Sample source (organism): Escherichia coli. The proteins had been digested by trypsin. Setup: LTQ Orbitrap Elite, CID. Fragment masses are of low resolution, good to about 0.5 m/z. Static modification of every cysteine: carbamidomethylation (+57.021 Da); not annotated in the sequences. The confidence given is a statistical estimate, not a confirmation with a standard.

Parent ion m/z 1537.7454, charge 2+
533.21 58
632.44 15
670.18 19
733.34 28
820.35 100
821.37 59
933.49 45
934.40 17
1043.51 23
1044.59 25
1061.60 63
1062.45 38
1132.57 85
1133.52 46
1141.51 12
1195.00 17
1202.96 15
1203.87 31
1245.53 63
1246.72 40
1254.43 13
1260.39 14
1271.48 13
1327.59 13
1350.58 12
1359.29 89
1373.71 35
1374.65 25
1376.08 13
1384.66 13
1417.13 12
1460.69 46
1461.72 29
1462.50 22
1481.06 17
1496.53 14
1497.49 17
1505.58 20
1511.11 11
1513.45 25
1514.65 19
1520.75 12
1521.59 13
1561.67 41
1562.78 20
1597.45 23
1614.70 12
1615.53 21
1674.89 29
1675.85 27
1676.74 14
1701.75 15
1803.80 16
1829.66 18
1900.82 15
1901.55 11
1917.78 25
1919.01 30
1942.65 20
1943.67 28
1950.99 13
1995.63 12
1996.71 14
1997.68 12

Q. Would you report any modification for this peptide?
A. Affirmative: oxidation on M8.

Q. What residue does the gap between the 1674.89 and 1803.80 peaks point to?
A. The separation is 128.91, consistent with glutamate (E) at residue mass 129.04.

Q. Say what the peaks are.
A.
533.21,y5
733.34,y7 +TV
820.35,y8 +S
933.49,y9 +I
1061.60,y10 +Q
1132.57,y11 +A
1245.53,y12 +L
1373.71,y13 +Q
1460.69,y14 +S
1561.67,y15 +T
1674.89,y16 +L
1803.80,y17 +E
1917.78,y18 +N
1202.96,y22²⁺
1359.29,y25²⁺ +PTN
1417.13,y26²⁺ +D
670.18,b6
1271.48,b11
1513.45,b13 +EL
1614.70,b14 +T
1701.75,b15 +S
1829.66,b16 +Q
1942.65,b17 +L
1254.43,b11-NH3
1496.53,b13-NH3
1043.51,y10-H2O or b9
821.37,y8 isotope
934.40,y9 isotope
1062.45,y10 isotope
1133.52,y11 isotope
1246.72,y12 isotope
1374.65,y13 isotope
1461.72,y14 isotope
1497.49,b13-NH3 isotope
1562.78,y15 isotope
1675.85,y16 isotope
1943.67,b17 isotope

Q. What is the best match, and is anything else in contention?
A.
1. NQDPTNPM[Oxidation]ENNELTSQLAQISTVSGIEK 99%

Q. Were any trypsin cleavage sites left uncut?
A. The peptide contains none.

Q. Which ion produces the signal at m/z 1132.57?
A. m/z 1132.57, ion y11, the last 11 residues (AQISTVSGIEK), charge 1+.

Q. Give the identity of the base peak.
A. m/z 820.35 is assigned as y8, that is, the last 8 residues (STVSGIEK), charge 1+.

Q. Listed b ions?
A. b6, b11, b13, b14, b15, b16 and b17.